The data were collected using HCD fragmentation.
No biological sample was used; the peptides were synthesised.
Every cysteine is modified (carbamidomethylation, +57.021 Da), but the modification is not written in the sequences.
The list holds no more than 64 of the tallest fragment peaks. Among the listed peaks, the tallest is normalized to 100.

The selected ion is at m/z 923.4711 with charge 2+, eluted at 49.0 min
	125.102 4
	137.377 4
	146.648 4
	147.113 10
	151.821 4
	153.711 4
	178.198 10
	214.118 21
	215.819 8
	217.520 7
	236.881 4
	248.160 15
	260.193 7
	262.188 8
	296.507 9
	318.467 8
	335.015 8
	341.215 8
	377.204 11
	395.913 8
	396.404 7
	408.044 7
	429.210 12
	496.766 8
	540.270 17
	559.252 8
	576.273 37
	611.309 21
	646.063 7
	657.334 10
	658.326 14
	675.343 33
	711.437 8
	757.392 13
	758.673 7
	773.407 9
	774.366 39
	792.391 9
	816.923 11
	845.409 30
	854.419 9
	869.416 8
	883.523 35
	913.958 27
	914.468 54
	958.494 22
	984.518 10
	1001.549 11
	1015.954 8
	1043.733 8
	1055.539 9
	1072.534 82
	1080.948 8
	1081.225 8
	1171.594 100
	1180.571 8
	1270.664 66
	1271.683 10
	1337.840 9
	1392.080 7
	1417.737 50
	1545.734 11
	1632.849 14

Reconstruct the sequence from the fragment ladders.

For the precursor at m/z 923.4711 in charge state 2+, the neutral mass is 1844.928 Da.

y series from the C-terminal end, starting value H2O + H+ (19.018):
y1 147.113: +128.095 = K
y2 248.160: +101.047 = T
y3 377.204: +129.044 = E
y4 540.270: +163.066 = Y
y5 611.309: +71.039 = A
y6 774.366: +163.057 = Y
y7 845.409: +71.043 = A
y8 958.494: +113.085 = L/I
y9 1072.534: +114.040 = N
y10 1171.594: +99.060 = V
y11 1270.664: +99.070 = V
y12 1417.737: +147.073 = F
Remaining mass between the last y ion and MH+: 428.20 = residues left unassigned

b ions: N-terminus first, starting mass one proton (1.007):
b2 214.118: +213.111 = perhaps G + R, or N + V (order unknown)
b4 429.210: +215.092 = perhaps N + T, or Q + S (order unknown)
b5 576.273: +147.063 = F
b6 675.343: +99.070 = V
b(n) 1001.549: +326.206 = residues left unassigned

That gives {213.111}{215.092}FVVNLAYAYETK; these steps do not settle the rest. L is written for L/I.

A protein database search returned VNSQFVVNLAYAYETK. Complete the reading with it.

213.111 Da is VN, whose residues add up to 213.111.
215.092 Da is SQ, whose residues add up to 215.091.
The peptide's calculated mass is 1844.931 Da.

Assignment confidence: 0.99
Identified fragments: y1 147.113; y2 248.160; y3 377.204; y4 540.270; y5 611.309; y6 774.366; y7 845.409; y8 958.494; y9 1072.534; y10 1171.594; y11 1270.664; y12 1417.737; y13^2+ 773.407; y14 1632.849; y14^2+ 816.923; b2 214.118; b4 429.210; b5 576.273; b6 675.343; b9 1001.549; b5-NH3 559.252; b6-H2O 657.334; b6-NH3 658.326; b7-NH3 757.392; b9-NH3 984.518; b10-NH3 1055.539; precursor-H2O^2+ 914.468